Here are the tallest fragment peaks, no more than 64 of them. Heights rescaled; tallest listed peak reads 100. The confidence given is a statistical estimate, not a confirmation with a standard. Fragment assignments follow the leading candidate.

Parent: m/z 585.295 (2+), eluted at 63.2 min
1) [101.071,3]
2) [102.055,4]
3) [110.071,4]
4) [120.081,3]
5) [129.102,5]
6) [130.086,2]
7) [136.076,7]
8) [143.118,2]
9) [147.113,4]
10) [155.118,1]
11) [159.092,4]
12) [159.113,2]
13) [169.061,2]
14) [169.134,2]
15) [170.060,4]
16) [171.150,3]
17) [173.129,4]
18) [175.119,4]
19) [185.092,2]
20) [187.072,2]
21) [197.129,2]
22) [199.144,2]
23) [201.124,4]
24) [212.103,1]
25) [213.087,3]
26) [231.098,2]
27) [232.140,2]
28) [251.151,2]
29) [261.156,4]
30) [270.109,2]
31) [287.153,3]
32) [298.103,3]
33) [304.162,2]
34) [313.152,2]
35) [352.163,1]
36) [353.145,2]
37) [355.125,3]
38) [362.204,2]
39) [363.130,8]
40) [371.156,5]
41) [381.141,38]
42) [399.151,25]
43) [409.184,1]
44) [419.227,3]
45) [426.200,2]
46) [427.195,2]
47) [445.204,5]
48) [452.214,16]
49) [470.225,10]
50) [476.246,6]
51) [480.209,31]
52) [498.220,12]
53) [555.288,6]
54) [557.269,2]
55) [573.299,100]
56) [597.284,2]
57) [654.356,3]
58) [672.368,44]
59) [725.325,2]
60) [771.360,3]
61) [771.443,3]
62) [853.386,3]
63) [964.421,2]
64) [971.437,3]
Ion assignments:
101.071,immonium Q
102.055,immonium E
129.102,y1-H2O
130.086,y1-NH3
147.113,y1
169.061,b2
169.134,int. VP-CO
171.150,int. VV-CO
173.129,int. TV-CO
187.072,int. GE
197.129,int. VP
199.144,int. VV
201.124,int. TV
212.103,int. PGG
213.087,int. ET-H2O
231.098,int. ET
261.156,y3
270.109,a3
287.153,y7^2+
298.103,b3
313.152,int. PGGT
362.204,y4
371.156,a4
381.141,b4-H2O
399.151,b4
419.227,y5
427.195,int. PGGTGG
470.225,a5
476.246,y6
480.209,b5-H2O
498.220,b5
555.288,y7-H2O
573.299,y7
597.284,b6
654.356,y8-H2O
672.368,y8
771.443,y9
Peptide call: [Gln->pyro-Glu]-QGETVVPGGTGGK, secure, 99%
Modifications: cyclisation to pyroglutamate on the N-terminus
Chemical formula: C49H80N14O19
Bond coverage: 10 of 12
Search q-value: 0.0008
Measured neutral mass: 1168.575 Da
Order not shown by the fragments: Q1-G2

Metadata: The sample: organism: Phelipanche ramosa; material: seeds. The digest was prepared with trypsin. Instrument = Orbitrap Exploris 240; fragmentation = HCD.